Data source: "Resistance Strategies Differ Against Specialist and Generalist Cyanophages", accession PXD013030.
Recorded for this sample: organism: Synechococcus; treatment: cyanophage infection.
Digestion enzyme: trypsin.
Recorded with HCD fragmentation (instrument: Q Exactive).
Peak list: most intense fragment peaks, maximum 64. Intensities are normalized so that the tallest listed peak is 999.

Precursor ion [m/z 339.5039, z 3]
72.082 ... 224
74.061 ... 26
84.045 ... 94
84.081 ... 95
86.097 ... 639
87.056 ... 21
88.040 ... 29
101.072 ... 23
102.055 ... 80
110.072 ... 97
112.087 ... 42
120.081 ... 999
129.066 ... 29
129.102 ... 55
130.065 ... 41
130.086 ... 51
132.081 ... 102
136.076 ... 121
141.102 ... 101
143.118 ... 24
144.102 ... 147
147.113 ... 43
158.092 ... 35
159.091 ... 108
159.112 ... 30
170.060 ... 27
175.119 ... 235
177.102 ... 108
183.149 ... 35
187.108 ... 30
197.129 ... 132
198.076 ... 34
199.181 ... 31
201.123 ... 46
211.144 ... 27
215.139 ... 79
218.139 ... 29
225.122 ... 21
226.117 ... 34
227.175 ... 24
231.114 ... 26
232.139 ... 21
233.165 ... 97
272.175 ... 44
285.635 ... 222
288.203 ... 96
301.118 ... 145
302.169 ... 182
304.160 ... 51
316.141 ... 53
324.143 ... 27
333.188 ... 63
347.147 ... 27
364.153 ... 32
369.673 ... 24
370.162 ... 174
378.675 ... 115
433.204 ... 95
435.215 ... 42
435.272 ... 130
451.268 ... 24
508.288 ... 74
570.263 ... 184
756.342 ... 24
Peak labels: 175.119 -> y1 +R, 304.160 -> y2 +E, 433.204 -> y3 +E, 570.263 -> y4 +H, 285.635 -> y4(2+), 756.342 -> y5 +W, 378.675 -> y5(2+), 435.215 -> y6(2+) +L, 158.092 -> y1-17, 369.673 -> y5-18(2+), 370.162 -> y5-17(2+), 233.165 -> a2, 324.143 -> int. WH, 84.045 -> Imm-E-18, 86.097 -> Imm-L/I, 102.055 -> Imm-E, 110.072 -> Imm-H, 112.087 -> Imm-R-17, 120.081 -> Imm-F, 159.091 -> Imm-W
Matches:
- FLWHEER (confidence 0.99)
Mods: none
Formula: C48H65N13O12
Precursor mass error: +2.3 ppm
Backbone bonds with an ion: 6 of 6
Residues whose order the peaks leave open: none